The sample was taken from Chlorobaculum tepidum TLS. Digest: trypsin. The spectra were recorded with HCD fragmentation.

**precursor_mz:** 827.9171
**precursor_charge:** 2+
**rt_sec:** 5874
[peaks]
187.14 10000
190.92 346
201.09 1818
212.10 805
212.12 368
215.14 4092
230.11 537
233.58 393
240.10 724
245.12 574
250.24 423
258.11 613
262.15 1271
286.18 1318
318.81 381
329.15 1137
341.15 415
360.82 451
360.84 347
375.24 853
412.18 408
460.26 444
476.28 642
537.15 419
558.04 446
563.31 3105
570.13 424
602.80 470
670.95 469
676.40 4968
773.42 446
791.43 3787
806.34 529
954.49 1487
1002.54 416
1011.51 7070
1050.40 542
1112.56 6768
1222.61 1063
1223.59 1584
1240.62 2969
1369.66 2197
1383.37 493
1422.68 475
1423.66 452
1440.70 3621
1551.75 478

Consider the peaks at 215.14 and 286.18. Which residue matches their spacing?
The residue mass of alanine (A) is 71.04, which matches the gap of 71.04.

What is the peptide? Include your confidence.
TIAEQTGYDISTISR 99%

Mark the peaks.
a2 187.14, y9 1011.51, y10 1112.56, y6 676.40, b2 215.14, y7 791.43, y13 1440.70, y5 563.31, y11 1240.62, y12 1369.66, internal AE 201.09, y11-NH3 1223.59, y8 954.49, b3 286.18, y2 262.15, internal AEQ 329.15, y11-H2O 1222.61, y3 375.24, internal QT-H2O 212.10, internal EQ-H2O 240.10, y4 476.28, internal EQ 258.11, y2-NH3 245.12, internal QT 230.11, y13-H2O 1422.68, y13-NH3 1423.66, y7-H2O 773.42

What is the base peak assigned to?
You are looking at a2 at m/z 187.14, which corresponds to the first 2 residues (TI), charge 1+, minus CO.